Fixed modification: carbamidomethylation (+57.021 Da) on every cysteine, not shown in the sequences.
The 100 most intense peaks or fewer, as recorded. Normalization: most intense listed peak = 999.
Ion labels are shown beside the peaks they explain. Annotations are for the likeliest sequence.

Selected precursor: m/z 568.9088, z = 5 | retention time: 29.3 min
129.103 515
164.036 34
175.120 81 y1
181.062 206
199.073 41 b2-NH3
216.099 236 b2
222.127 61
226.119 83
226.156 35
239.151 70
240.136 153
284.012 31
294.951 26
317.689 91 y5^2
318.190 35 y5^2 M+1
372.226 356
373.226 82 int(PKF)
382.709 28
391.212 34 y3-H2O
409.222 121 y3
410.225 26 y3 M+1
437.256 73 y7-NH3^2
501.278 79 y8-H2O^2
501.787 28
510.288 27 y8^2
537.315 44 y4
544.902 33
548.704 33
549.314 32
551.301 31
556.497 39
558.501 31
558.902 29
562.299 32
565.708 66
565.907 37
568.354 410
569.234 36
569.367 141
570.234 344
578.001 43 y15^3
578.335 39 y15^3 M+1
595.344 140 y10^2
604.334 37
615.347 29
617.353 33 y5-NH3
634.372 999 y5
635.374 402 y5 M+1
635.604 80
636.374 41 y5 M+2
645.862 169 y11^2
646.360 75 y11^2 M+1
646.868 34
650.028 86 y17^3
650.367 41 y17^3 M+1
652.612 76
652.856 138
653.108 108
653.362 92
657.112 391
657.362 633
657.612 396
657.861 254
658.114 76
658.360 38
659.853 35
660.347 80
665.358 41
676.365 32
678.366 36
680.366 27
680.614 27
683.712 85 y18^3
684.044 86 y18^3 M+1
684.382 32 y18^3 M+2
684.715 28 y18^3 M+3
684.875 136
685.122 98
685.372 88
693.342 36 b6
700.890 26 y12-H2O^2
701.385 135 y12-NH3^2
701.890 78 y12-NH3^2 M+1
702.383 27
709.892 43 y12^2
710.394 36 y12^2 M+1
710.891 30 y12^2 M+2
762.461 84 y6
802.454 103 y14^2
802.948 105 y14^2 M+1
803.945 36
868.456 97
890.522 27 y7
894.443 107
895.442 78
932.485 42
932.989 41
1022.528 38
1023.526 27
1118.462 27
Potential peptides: {"SQSFRSVTSEKGKQTGLEQKPKFSR": "99%"}
Calculated monoisotopic mass: 2839.4941 Da
Mass error: +4.8 ppm
Organism: Homo sapiens
Observed mass: 2839.508 Da
Order taken from the database: S1-Q2, S3-S6, S9-E10, G12-K13, G16-L17, F23-S24

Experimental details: The sample originates from Homo sapiens. Digestion enzyme: trypsin. Fragmentation by HCD.